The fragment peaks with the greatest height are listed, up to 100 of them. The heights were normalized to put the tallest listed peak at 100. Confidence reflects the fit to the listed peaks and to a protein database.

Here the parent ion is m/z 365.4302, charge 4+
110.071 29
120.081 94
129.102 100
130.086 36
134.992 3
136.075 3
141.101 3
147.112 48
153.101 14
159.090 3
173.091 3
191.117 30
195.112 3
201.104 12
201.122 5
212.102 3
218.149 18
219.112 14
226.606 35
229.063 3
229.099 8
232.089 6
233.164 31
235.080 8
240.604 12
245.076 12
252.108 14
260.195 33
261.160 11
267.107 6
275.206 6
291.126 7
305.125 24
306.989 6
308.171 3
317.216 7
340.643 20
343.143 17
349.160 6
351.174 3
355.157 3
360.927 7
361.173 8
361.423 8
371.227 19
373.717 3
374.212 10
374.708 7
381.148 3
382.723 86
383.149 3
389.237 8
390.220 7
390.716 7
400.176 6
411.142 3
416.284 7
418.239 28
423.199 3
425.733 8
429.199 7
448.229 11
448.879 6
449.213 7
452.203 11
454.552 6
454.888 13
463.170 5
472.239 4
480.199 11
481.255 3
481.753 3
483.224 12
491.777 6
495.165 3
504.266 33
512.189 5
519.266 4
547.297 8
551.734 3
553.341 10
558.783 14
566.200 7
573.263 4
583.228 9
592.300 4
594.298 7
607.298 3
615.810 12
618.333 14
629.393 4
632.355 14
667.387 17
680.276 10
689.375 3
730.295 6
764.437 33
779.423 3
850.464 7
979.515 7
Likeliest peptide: PMNHEAFKDELK
Match probability: 0.99
Runners-up: none in contention
PTMs: none
Chemical formula: C64H99N17O20S
Precursor mass error: -3.8 ppm
Backbone bonds with an ion: 11 of 11
From protein: M-phase inducer phosphatase 2 (CDC25B, P30305)
Measured neutral mass: 1457.692 Da
Order not shown by the fragments: none
Assigned peaks: 110.071 [immonium H], 120.081 [immonium F], 129.102 [y1-H2O], 130.086 [y1-NH3], 147.112 [y1], 191.117 [AF-CO internal], 201.104 [a2], 219.112 [AF internal], 229.099 [b2], 232.089 [b4-NH3^2], 240.604 [b4^2], 245.076 [DE internal], 252.108 [NH internal], 260.195 [y2], 267.107 [HE internal], 305.125 [b5^2], 308.171 [y5-NH3^2], 340.643 [b6^2], 343.143 [b3], 360.927 [p-H2O^4], 361.173 [p-NH3^4], 361.423 [p-NH3^4 isotope], 371.227 [y3-H2O], 381.148 [NHE internal], 383.149 [MNH internal], 389.237 [y3], 390.220 [y6^2], 425.733 [y7^2], 452.203 [a4], 454.552 [y11^3], 463.170 [b4-NH3], 480.199 [b4], 481.255 [y8-H2O^2], 481.753 [y8-H2O^2 isotope], 504.266 [y4], 512.189 [MNHE internal], 558.783 [y9^2], 607.298 [y10-NH3^2], 615.810 [y10^2], 632.355 [y5], 680.276 [b6], 779.423 [y6], 850.464 [y7], 979.515 [y8]

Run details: Sample from Homo sapiens. Proteins were cut into peptides with trypsin. Fragmentation | HCD.